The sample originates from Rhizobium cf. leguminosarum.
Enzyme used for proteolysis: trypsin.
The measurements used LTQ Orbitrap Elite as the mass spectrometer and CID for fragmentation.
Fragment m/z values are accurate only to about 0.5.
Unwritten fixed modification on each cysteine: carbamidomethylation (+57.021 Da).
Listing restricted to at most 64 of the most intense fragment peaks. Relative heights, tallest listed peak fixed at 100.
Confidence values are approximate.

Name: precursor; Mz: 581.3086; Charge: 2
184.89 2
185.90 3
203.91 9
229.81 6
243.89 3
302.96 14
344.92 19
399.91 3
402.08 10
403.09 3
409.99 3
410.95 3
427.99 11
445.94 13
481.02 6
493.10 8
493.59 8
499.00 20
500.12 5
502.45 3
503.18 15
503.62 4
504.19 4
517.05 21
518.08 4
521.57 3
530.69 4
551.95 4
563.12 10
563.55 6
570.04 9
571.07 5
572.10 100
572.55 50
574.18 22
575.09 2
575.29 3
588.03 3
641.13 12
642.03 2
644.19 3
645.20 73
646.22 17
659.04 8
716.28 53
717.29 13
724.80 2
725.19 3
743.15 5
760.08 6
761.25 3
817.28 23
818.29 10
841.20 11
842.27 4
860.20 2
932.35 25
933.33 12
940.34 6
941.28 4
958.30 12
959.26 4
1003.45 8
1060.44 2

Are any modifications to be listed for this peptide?
No modification to report.

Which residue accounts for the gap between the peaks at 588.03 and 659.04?
It works out to 71.01, which fits alanine (A) (residue mass 71.04).

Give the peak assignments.
203.91 is y2 +GK, 302.96 is y3 +V, 402.08 is y4 +V, 503.18 is y5 +T, 574.18 is y6 +A, 645.20 is y7 +A, 716.28 is y8 +A, 817.28 is y9 +T, 932.35 is y10 +D, 1003.45 is y11 +A, 1060.44 is y12 +G, 530.69 is y12++, 229.81 is b3 +TGA, 344.92 is b4 +D, 445.94 is b5 +T, 517.05 is b6 +A, 588.03 is b7 +A, 659.04 is b8 +A, 760.08 is b9 +T, 958.30 is b11 +VV, 185.90 is y2-H2O, 427.99 is b5-H2O, 499.00 is b6-H2O, 570.04 is b7-H2O, 641.13 is b8-H2O, 841.20 is b10-H2O, 940.34 is b11-H2O, 572.10 is precursor-H2O++, 403.09 is y4 13C, 500.12 is b6-H2O 13C, 518.08 is b6 13C, 575.09 is y6 13C, 642.03 is b8-H2O 13C, 646.22 is y7 13C, 717.29 is y8 13C, 761.25 is b9 13C, 818.29 is y9 13C, 842.27 is b10-H2O 13C, 933.33 is y10 13C, 941.28 is b11-H2O 13C, 959.26 is b11 13C

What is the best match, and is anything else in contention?
#1 TGADTAAATVVGK (secure, 99%)